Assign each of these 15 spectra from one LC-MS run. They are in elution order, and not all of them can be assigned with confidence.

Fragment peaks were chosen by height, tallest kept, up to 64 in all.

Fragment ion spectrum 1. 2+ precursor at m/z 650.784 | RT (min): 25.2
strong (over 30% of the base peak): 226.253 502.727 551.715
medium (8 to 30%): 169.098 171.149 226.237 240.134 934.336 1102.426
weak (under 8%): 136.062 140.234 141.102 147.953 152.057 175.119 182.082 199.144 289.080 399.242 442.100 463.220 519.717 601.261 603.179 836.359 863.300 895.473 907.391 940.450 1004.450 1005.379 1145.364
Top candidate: VVPAAAEM[+15.9949]S[+79.9663]SSR (prob. 35%) or VVPAAAEM[+15.9949]SSS[+79.9663]R (prob. 30%) or VVPAAAEM[+15.9949]SS[+79.9663]SR (prob. 30%)
Peak labels under the best match: 141.102 (PA-28 internal) | 169.098 (PA internal) | 171.149 (a2) | 175.119 (y1) | 199.144 (b2) | 240.134 (PAA internal) | 502.727 (y10-98^2) | 519.717 (y10-64^2) | 551.715 (y10^2) | 836.359 (y8-98) | 863.300 (y7) | 907.391 (y9-98) | 934.336 (y8) | 1004.450 (y10-98) | 1005.379 (y9) | 1102.426 (y10)

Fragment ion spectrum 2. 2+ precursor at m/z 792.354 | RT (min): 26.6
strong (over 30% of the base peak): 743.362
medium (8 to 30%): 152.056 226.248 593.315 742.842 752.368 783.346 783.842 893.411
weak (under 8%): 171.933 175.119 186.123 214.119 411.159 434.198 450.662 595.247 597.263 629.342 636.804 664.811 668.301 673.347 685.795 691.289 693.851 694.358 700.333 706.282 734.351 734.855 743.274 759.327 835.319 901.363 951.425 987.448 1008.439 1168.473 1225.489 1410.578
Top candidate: NVPRGS[+79.9663]PQAYGSDR (prob. 90%)
Cleavages seen: 6 of 13
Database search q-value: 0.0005
Peak labels: 175.119 (y1) | 186.123 (a2) | 214.119 (b2) | 434.198 (y4) | 593.315 (b6-98) | 597.263 (y5) | 636.804 (y12-98^2) | 668.301 (y6) | 685.795 (y12^2) | 691.289 (b6) | 743.362 (prec-98^2) | 783.346 (prec-18^2) | 783.842 (prec-17^2) | 893.411 (y8) | 987.448 (b9)

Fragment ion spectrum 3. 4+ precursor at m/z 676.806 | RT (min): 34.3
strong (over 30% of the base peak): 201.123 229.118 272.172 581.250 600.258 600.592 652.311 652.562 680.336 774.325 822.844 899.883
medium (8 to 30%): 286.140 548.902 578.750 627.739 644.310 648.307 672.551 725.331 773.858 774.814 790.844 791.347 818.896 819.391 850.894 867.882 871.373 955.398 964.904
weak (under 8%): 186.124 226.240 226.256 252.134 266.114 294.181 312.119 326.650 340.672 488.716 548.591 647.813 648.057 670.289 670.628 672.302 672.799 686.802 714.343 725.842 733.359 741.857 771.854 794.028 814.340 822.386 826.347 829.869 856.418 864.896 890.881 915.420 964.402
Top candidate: KVSNKS[+79.9663]HDWDASSSETGKPSFSSR (prob. 30%) or KVS[+79.9663]NKSHDWDASSSETGKPSFSSR (prob. 25%)
Peak labels under the best match: 340.672 (y6^2) | 488.716 (b8^2) | 652.311 (prec-98^4) | 652.562 (prec-98^4 isotope) | 672.302 (prec-18^4) | 672.551 (prec-17^4) | 672.799 (prec-17^4 isotope) | 680.336 (y6) | 714.343 (y14^2) | 771.854 (y15^2) | 826.347 (y22^3) | 864.896 (y16^2)

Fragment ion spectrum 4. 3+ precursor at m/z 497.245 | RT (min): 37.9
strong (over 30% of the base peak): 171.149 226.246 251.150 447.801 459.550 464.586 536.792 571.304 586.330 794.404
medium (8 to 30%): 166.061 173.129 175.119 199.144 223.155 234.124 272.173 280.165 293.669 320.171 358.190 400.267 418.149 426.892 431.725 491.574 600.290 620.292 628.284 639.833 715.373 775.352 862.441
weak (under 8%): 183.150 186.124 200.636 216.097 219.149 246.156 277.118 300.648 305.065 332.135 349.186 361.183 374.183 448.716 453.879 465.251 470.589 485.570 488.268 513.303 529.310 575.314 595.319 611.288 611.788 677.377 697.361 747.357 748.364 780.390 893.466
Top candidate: IHS[+79.9663]PLFEGEKPR (prob. 99%)
Cleavages seen: 11 of 11
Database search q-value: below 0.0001
Peak labels: 175.119 (y1) | 200.636 (y3^2) | 223.155 (a2) | 251.150 (b2) | 272.173 (y2) | 277.118 (FE internal) | 293.669 (y5^2) | 305.065 (HS[+79.9663] internal) | 320.171 (b3-98) | 349.186 (y6-18^2) | 358.190 (y6^2) | 400.267 (y3) | 418.149 (b3) | 431.725 (y7^2) | 459.550 (y11^3) | 464.586 (prec-98^3) | 488.268 (y8^2) | 491.574 (prec-17^3) | 529.310 (y4) | 536.792 (y9^2) | 571.304 (y10-98^2) | 586.330 (y5) | 600.290 (a5) | 611.288 (y10-18^2) | 611.788 (y10-18^2 isotope) | 620.292 (y10^2) | 628.284 (b5) | 639.833 (y11-98^2) | 677.377 (b6-98) | 697.361 (y6-18) | 715.373 (y6) | 747.357 (a6) | 775.352 (b6) | 862.441 (y7)

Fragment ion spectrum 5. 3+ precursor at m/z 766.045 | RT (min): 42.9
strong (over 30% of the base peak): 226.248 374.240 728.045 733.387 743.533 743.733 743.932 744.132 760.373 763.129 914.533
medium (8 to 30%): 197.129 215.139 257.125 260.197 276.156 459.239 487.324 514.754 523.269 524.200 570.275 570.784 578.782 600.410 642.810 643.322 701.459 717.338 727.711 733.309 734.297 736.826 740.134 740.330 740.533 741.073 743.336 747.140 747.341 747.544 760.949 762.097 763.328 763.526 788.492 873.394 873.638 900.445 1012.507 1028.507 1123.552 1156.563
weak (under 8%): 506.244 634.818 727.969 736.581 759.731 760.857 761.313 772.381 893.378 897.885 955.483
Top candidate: KKQEEEQQQQGS[+79.9663]STLINLK (prob. 80%) or KKQEEEQQQQGSS[+79.9663]TLINLK (prob. 20%)
Peak labels under the best match: 260.197 (y2) | 374.240 (y3) | 487.324 (y4) | 506.244 (b8-17^2) | 514.754 (b8^2) | 570.275 (b9-17^2) | 570.784 (y10^2) | 578.782 (b9^2) | 600.410 (y5) | 634.818 (y11^2) | 642.810 (b10^2) | 701.459 (y6) | 733.387 (prec-98^3) | 760.373 (prec-17^3) | 772.381 (b6) | 788.492 (y7) | 900.445 (b7) | 914.533 (y9-98) | 955.483 (y8) | 1012.507 (y9) | 1028.507 (b8) | 1123.552 (y10-17) | 1156.563 (b9)

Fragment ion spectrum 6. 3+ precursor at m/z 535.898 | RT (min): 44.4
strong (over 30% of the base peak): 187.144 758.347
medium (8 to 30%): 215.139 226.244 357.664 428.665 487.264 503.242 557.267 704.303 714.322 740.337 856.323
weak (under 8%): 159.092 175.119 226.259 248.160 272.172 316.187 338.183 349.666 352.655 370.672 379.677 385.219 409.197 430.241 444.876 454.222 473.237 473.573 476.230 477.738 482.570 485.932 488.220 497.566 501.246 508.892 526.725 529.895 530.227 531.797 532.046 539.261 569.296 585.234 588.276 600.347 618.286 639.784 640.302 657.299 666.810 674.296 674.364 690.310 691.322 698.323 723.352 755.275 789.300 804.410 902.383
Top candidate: KTFS[+79.9663]MNLM[+15.9949]GDHTK (prob. 90%) or KT[+79.9663]FSMNLM[+15.9949]GDHTK (prob. 5%)
Cleavages seen: 5 of 12
Peak labels under the best match: 248.160 (y2) | 352.655 (y6^2) | 385.219 (y3) | 409.197 (y7^2) | 476.230 (b8-98^2) | 503.242 (prec-98^3) | 529.895 (prec-18^3) | 530.227 (prec-17^3) | 539.261 (y5-18) | 557.267 (y5) | 639.784 (y11-98^2) | 640.302 (y6-64) | 690.310 (y12-98^2) | 691.322 (b6-98) | 704.303 (y6) | 789.300 (b6) | 804.410 (b7-98) | 902.383 (b7)

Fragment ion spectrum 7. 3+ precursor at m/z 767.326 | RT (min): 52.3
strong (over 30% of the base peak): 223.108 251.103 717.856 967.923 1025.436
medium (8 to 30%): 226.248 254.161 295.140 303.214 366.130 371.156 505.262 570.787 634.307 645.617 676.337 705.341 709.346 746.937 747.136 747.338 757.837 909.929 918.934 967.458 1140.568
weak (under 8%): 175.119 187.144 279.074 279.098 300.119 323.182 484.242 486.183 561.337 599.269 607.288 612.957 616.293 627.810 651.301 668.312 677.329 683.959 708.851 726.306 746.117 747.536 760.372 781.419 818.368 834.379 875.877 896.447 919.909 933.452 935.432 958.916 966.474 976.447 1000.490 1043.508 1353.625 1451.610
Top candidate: SYDPSDAIGT[+79.9663]SSEEGYAGASKK (prob. 45%) or SYDPSDAIGTSS[+79.9663]EEGYAGASKK (prob. 25%) or SYDPSDAIGTS[+79.9663]SEEGYAGASKK (prob. 20%)
Peak labels under the best match: 223.108 (a2) | 251.103 (b2) | 279.098 (YD internal) | 300.119 (DPS internal) | 366.130 (b3) | 371.156 (PSDA internal) | 484.242 (PSDAI internal) | 561.337 (y6) | 607.288 (y12^2) | 645.617 (y19^3) | 683.959 (y20^3) | 726.306 (y14^2) | 781.419 (y8) | 818.368 (y16^2) | 875.877 (y17^2) | 918.934 (y19-98^2) | 958.916 (y19-18^2) | 967.923 (y19^2) | 976.447 (y20-98^2) | 1025.436 (y20^2) | 1353.625 (y14-98) | 1451.610 (y14)

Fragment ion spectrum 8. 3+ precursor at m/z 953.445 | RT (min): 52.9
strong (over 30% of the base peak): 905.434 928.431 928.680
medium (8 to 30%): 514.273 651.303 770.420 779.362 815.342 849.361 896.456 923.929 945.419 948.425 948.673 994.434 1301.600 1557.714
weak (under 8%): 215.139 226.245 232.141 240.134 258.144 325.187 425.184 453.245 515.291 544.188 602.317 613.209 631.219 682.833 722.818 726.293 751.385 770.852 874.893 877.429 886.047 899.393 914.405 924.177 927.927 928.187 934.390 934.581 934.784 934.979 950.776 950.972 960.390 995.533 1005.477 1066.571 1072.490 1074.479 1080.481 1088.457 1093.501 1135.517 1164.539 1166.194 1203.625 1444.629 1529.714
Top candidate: GRVTTPSEEDSNNGLPVQQPGT[+79.9663]PNQR (prob. 90%)
Cleavages seen: 7 of 25
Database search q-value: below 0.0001
Peak labels: 325.187 (PVQ internal) | 425.184 (y7^2) | 453.245 (PVQQ internal) | 514.273 (y4) | 515.291 (b5) | 602.317 (y11-98^2) | 651.303 (y11^2) | 722.818 (b14^2) | 751.385 (y7-98) | 770.852 (b15-17^2) | 779.362 (b15^2) | 849.361 (y7) | 877.429 (b17^2) | 960.390 (y8-17) | 1005.477 (b19^2) | 1072.490 (b10) | 1088.457 (y9-17) | 1203.625 (y11-98) | 1301.600 (y11) | 1444.629 (b14) | 1529.714 (a15) | 1557.714 (b15)

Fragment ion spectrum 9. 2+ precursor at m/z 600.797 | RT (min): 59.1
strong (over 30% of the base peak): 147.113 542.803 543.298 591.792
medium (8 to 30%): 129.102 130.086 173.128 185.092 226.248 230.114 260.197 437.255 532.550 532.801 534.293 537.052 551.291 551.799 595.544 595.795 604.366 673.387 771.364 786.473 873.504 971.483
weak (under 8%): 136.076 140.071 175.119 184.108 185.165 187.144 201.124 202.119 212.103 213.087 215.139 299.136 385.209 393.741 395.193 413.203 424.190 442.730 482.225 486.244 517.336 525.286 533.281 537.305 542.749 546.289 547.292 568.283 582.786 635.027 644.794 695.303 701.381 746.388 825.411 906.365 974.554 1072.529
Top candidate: QTSLS[+79.9663]SGSLIK (prob. 99%)
Cleavages seen: 8 of 10
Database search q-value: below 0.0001
Peak labels: 129.102 (y1-18) | 130.086 (y1-17) | 147.113 (y1) | 173.128 (SL-28 internal) | 201.124 (SL internal) | 202.119 (a2) | 212.103 (b2-18) | 213.087 (b2-17) | 230.114 (b2) | 260.197 (y2) | 299.136 (b3-18) | 393.741 (y8-98^2) | 413.203 (b4-17) | 437.255 (y9-98^2) | 442.730 (y8^2) | 486.244 (y9^2) | 517.336 (y5) | 591.792 (prec-18^2) | 604.366 (y6) | 673.387 (y7-98) | 771.364 (y7) | 786.473 (y8-98) | 873.504 (y9-98) | 971.483 (y9) | 974.554 (y10-98) | 1072.529 (y10)

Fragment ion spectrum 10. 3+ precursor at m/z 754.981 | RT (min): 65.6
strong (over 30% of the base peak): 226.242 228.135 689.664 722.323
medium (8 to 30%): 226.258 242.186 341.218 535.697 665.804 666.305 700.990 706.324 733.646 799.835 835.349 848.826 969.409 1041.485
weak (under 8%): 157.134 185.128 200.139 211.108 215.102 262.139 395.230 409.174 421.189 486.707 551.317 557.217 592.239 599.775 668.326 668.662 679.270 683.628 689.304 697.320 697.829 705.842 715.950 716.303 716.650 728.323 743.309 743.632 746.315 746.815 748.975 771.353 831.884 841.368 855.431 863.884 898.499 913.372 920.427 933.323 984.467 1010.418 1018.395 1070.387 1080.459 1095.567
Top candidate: VQLKAS[+79.9663]EDELHLES[+79.9663]DM[+15.9949]DK (prob. 90%)
Cleavages seen: 7 of 17
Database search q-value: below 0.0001
Peak labels: 200.139 (a2) | 211.108 (b2-17) | 228.135 (b2) | 242.186 (LK internal) | 262.139 (y2) | 341.218 (b3) | 409.174 (y3) | 486.707 (y8-98^2) | 535.697 (y8^2) | 592.239 (y9^2) | 665.804 (b11^2) | 666.305 (b11^2 isotope) | 679.270 (y16^3) | 722.323 (prec-98^3) | 733.646 (prec-64^3) | 748.975 (prec-18^3) | 835.349 (y7-98) | 848.826 (y14-98^2) | 933.323 (y7) | 969.409 (y16-98^2) | 1018.395 (y16^2) | 1070.387 (y8) | 1080.459 (b9) | 1095.567 (b10-98)

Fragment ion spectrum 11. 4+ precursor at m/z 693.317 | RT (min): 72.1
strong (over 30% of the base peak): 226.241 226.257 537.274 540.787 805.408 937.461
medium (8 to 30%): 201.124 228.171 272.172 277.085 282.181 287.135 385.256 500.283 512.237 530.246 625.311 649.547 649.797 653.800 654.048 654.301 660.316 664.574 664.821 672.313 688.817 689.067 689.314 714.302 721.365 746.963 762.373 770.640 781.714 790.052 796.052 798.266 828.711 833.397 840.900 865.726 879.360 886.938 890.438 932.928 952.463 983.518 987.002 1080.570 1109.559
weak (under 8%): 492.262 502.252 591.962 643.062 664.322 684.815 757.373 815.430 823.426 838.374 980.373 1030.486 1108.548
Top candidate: SAQTS[+79.9663]NEVTYPAHSHPPASLDDLPR (prob. 70%) or SAQT[+79.9663]SNEVTYPAHSHPPASLDDLPR (prob. 25%)
Peak labels under the best match: 201.124 (VT internal) | 272.172 (y2) | 287.135 (b3) | 385.256 (y3) | 492.262 (y9^2) | 500.283 (y4) | 530.246 (PAHSH internal) | 537.274 (y15^3) | 540.787 (y10^2) | 625.311 (y17^3) | 653.800 (y23^4) | 654.048 (y23^4 isotope) | 654.301 (y23^4 2nd isotope) | 684.815 (b13-98^2) | 688.817 (prec-18^4) | 689.067 (prec-17^4) | 689.314 (prec-17^4 isotope) | 721.365 (y13^2) | 798.266 (b7) | 805.408 (y15^2) | 815.430 (y7) | 828.711 (y22^3) | 886.938 (y16^2) | 937.461 (y17^2) | 980.373 (b9-18) | 983.518 (y9) | 987.002 (y18^2) | 1080.570 (y10) | 1108.548 (y20^2)

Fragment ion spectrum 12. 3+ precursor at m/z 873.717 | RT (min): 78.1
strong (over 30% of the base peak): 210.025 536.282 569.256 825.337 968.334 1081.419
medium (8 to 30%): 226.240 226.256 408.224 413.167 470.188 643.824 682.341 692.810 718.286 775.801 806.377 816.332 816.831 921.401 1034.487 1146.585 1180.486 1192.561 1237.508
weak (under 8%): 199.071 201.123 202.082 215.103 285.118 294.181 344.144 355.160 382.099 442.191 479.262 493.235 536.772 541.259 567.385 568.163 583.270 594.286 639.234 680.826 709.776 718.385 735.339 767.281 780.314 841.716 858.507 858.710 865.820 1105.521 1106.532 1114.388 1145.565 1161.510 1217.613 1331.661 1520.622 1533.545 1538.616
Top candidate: NSTFADGSGLQT[+79.9663]PASALDANQSGSSR (prob. 80%)
Peak labels: 202.082 (b2) | 285.118 (b3-18) | 493.235 (y5) | 680.826 (y14^2) | 735.339 (y7) | 780.314 (b8) | 806.377 (y8) | 921.401 (y9) | 1034.487 (y10) | 1105.521 (y11) | 1106.532 (y11 isotope) | 1161.510 (b12-98) | 1192.561 (y12)

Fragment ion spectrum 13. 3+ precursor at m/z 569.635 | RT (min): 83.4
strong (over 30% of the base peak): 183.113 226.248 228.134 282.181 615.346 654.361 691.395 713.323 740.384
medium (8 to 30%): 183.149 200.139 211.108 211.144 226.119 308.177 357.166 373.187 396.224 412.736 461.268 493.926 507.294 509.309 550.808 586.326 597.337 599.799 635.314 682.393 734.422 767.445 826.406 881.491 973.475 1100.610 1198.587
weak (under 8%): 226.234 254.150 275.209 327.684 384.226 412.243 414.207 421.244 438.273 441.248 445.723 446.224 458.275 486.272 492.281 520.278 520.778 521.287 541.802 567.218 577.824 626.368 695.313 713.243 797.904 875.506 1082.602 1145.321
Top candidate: LNPLAPQFIPSSS[+79.9663]KK (prob. 50%) or LNPLAPQFIPSS[+79.9663]SKK (prob. 35%) or LNPLAPQFIPS[+79.9663]SSKK (prob. 10%)
Peak labels under the best match: 183.149 (PL-28 internal) | 200.139 (a2) | 211.108 (b2-17) | 211.144 (PL internal) | 226.119 (PQ internal) | 228.134 (b2) | 275.209 (y2) | 282.181 (PLA internal) | 308.177 (y6-98^2) | 357.166 (y6^2) | 373.187 (PQF internal) | 396.224 (NPLA internal) | 421.244 (b4-17) | 438.273 (b4) | 486.272 (PQFI internal) | 492.281 (b5-17) | 493.926 (y13^3) | 507.294 (PLAPQ internal) | 509.309 (b5) | 550.808 (y10-98^2) | 567.218 (PSSS[+79.9663]K internal) | 586.326 (y11-98^2) | 599.799 (y10^2) | 615.346 (y6-98) | 635.314 (y11^2) | 654.361 (PLAPQF internal) | 691.395 (y13-98^2) | 695.313 (y6-18) | 713.323 (y6) | 734.422 (b7) | 740.384 (y13^2) | 826.406 (y7) | 875.506 (y8-98) | 881.491 (b8) | 973.475 (y8) | 1100.610 (y10-98) | 1198.587 (y10)

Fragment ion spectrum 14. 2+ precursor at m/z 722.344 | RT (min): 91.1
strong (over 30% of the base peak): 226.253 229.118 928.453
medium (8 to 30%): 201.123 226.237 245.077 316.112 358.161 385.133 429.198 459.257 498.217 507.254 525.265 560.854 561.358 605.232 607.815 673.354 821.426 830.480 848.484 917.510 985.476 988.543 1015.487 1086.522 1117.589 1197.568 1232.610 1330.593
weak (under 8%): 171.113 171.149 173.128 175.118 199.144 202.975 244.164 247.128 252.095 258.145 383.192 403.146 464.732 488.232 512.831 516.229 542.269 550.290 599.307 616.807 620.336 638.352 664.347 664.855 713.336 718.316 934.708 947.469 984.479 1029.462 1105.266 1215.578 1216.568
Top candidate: IDEASPLISFGS[+79.9663]K (prob. 90%) or IDEASPLIS[+79.9663]FGSK (prob. 5%)
Cleavages seen: 7 of 12
Peak labels under the best match: 201.123 (a2) | 229.118 (b2) | 245.077 (DE internal) | 316.112 (DEA internal) | 358.161 (b3) | 403.146 (DEAS internal) | 429.198 (b4) | 459.257 (y9-98^2) | 464.732 (y8^2) | 488.232 (a5) | 498.217 (b5-18) | 507.254 (y5-98) | 516.229 (b5) | 605.232 (y5) | 616.807 (y12-98^2) | 620.336 (y6-98) | 673.354 (prec-98^2) | 713.336 (prec-18^2) | 718.316 (y6) | 830.480 (y8-98) | 917.510 (y9-98) | 928.453 (y8) | 988.543 (y10-98) | 1015.487 (y9) | 1086.522 (y10) | 1117.589 (y11-98) | 1232.610 (y12-98) | 1330.593 (y12)

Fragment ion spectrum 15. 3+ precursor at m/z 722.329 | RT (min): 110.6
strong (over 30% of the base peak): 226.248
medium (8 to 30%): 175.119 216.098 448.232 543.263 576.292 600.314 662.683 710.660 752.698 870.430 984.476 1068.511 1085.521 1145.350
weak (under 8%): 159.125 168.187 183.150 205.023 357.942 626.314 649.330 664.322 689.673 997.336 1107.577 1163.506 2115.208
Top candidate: STS[+79.9663]PIAQTDVTNFFQC[+57.0215]LR (prob. 60%) or S[+79.9663]TSPIAQTDVTNFFQC[+57.0215]LR (prob. 10%) or ST[+79.9663]SPIAQTDVTNFFQC[+57.0215]LR (prob. 10%) or STSPIAQT[+79.9663]DVTNFFQC[+57.0215]LR (prob. 10%)
Peak labels under the best match: 175.119 (y1) | 448.232 (y3) | 543.263 (y8^2) | 576.292 (y4) | 626.314 (PIAQTD internal) | 689.673 (prec-98^3) | 870.430 (y6) | 984.476 (y7) | 1085.521 (y8) | 1163.506 (b11-18)

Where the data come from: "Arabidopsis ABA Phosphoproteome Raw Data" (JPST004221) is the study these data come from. This one is from Arabidopsis thaliana. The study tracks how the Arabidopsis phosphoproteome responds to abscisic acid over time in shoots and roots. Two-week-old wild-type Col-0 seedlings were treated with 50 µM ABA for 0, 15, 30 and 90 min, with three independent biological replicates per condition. Phosphopeptides enriched by HAMMOC (hydroxy acid-modified metal oxide chromatography); label-free quantification by data-dependent acquisition on a Q Exactive. The sample: strain: Col-0; genotype: wild type; material: root; treatment: abscisic acid (ABA); dose: 50 µM; time: 0 min; extract: phosphopeptide enrichment (HAMMOC). Proteolysis was carried out with trypsin. Setup: Q Exactive, HCD.